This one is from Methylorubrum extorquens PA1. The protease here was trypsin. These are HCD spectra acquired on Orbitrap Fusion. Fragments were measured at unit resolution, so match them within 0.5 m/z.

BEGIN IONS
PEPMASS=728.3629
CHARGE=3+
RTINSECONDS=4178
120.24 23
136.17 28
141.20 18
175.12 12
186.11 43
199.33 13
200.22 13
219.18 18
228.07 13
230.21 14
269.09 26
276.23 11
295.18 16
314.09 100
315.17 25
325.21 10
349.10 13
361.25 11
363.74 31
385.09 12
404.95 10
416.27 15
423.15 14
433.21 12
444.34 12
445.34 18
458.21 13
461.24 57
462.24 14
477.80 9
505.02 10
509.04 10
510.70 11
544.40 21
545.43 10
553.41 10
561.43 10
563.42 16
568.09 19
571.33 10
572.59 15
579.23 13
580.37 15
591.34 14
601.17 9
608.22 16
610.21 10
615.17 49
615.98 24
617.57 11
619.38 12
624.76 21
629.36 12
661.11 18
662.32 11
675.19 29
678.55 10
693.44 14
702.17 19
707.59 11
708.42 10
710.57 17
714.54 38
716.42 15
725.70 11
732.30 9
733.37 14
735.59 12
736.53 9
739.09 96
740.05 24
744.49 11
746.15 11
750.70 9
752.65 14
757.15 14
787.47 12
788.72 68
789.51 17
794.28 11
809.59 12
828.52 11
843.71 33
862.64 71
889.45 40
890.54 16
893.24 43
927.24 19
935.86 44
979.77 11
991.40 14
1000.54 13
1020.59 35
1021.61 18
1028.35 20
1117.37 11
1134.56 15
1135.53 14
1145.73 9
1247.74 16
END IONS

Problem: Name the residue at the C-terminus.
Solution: Arginine, symbol R.

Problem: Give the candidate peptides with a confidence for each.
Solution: [Carbamidomethyl]-AGQFFVGATLNMYPGPKGDR (confidence 90%)

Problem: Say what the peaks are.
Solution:
* 120.24 = immonium F
* 136.17 = immonium Y
* 175.12 = y1
* 186.11 = b2
* 314.09 = b3
* 363.74 = y7++
* 433.21 = a4
* 458.21 = y4-NH3
* 461.24 = b4
* 462.24 = b4 M+1
* 568.09 = y10++
* 608.22 = b5
* 629.36 = y6
* 710.57 = y13++
* 739.09 = y14++
* 788.72 = y15++
* 889.45 = y8
* 890.54 = y8 M+1
* 935.86 = y17++
* 1020.59 = y9
* 1021.61 = y9 M+1
* 1134.56 = y10